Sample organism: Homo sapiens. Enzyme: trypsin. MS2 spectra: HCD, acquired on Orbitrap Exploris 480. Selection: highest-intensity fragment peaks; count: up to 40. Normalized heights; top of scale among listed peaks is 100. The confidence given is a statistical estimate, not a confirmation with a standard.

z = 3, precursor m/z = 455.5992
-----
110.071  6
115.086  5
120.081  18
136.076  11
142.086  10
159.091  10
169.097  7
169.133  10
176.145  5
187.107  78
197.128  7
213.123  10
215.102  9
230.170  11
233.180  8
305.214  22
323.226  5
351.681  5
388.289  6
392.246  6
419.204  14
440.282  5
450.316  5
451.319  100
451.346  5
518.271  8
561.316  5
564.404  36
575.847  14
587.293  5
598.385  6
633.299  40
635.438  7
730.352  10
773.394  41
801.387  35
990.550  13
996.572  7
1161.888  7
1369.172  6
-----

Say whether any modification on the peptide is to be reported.
Yes, modified as follows: a TMTpro tag on K9.

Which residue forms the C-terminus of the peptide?
Lysine [K].

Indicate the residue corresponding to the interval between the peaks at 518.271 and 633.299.
That is a gap of 115.028, so it matches aspartate (D) (residue mass 115.027).

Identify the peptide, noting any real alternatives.
DVFRDPALK[TMTpro] 0.99

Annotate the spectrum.
y1	451.319
y2	564.404
y3	635.438
y7++	575.847
b2	215.102
b4	518.271
b5	633.299
b6	730.352
b7	801.387
a2	187.107
a7	773.394
internal PA	169.097
internal FRD	419.204
immonium F	120.081
whole tag	305.214

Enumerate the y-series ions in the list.
y1, y2, y3 and y7.

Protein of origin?
Large ribosomal subunit protein eL27 (RPL27, P61353), residues 99 to 107.